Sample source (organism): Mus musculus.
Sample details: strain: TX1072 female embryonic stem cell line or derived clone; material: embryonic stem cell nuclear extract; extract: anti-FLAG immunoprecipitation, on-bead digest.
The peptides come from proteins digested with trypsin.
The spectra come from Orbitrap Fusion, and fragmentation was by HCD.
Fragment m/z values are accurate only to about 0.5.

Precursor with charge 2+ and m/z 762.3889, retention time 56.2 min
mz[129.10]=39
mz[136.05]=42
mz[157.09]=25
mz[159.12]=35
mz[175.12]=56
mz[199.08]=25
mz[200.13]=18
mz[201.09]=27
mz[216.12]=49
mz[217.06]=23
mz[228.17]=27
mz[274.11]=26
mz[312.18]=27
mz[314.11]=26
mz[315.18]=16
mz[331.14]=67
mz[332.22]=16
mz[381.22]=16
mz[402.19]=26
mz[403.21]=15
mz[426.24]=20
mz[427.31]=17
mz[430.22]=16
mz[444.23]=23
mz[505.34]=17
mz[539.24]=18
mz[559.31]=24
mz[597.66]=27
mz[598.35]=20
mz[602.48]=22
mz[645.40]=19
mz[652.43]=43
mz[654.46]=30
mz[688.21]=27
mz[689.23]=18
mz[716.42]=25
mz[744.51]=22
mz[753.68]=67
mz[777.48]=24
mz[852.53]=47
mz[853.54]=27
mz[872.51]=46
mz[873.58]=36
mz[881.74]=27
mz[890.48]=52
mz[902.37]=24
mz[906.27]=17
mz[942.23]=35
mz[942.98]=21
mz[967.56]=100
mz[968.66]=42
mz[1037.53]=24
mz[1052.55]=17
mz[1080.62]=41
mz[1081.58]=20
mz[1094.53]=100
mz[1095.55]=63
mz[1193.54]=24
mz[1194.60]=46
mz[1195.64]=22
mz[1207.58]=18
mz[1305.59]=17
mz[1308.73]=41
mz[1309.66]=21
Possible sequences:
  ESLNIDSIFSKDR - confident, 99%
PTMs: none
Formula: C65H106N18O24
Monoisotopic mass: 1522.7627 Da
Intensity explained: 36%
Bonds covered: 7 of 12
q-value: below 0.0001
Protein match: Ubiquitin carboxyl-terminal hydrolase 54 (Usp54, Q8BL06)
Organism: Mus musculus
Ions assigned: 175.12: y1 +R; 505.34: y4 +SKD; 652.43: y5 +F; 852.53: y7 +SI; 967.56: y8 +D; 1080.62: y9 +I; 1194.60: y10 +N; 444.23: b4; 872.51: b8; 157.09: y1-H2O; 199.08: b2-H2O; 312.18: b3-H2O; 426.24: b4-H2O; 654.46: y11(2+) or b6-H2O; 753.68: parent-H2O(2+); 853.54: y7 iso1; 968.66: y8 iso1; 1081.58: y9 iso1; 1195.64: y10 iso1